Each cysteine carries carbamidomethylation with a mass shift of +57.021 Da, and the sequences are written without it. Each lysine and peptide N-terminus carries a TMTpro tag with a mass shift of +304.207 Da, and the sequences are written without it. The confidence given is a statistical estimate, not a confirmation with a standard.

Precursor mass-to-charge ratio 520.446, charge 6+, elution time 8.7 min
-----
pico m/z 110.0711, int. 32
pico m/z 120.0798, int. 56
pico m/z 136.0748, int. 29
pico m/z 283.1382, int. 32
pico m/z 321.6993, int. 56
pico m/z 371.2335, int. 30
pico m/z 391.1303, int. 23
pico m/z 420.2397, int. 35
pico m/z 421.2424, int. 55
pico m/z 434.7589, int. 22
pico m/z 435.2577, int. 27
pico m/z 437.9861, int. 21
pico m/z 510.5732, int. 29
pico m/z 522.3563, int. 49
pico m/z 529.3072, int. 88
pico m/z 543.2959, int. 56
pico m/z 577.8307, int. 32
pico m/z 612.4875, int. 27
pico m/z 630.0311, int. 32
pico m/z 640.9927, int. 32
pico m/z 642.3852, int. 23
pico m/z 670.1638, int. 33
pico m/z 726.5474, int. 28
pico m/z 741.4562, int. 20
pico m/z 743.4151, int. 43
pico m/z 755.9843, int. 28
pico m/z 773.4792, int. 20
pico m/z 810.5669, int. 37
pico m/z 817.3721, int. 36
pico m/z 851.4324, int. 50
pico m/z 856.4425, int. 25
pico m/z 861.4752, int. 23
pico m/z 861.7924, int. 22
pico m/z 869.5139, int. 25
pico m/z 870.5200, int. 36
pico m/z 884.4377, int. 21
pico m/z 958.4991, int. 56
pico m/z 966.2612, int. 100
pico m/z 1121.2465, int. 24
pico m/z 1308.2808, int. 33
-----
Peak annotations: 110.0711 -> imm. H, 120.0798 -> imm. F, 321.6993 -> b3++, 371.2335 -> b4++, 435.2577 -> b5++, 522.3563 -> y2, 529.3072 -> b2, 543.2959 -> b7++, 577.8307 -> y7-H2O++, 642.3852 -> b3, 741.4562 -> b4, 743.4151 -> y10++, 869.5139 -> b5
Hits:
1. SHIVQSEIGDFDEALDREHLAK | probable, 90%
Modified residues: only the fixed ones; Elemental formula: C124[13C]14H219N33[15N]4O44; Calculated monoisotopic mass: 3116.6388 Da; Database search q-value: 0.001; Measured neutral mass: 3116.632 Da; Cleavage: one end was not made by the enzyme

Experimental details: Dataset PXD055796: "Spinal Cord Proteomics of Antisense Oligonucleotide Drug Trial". The sample was obtained from Homo sapiens. Post-mortem spinal cord tissue from C9orf72 ALS patients treated with the antisense oligonucleotide BIIB078, untreated C9orf72 ALS cases and controls was profiled by global proteomics to assess target engagement and proteome changes. Samples were TMT-multiplexed in two batches, each fractionated offline by high-pH reversed-phase chromatography. Sample conditions: run type: fraction series; material: spinal cord tissue; extract: high-pH reversed-phase peptide fraction; fraction: 60. Digested with trypsin. Setup: Orbitrap Astral, HCD.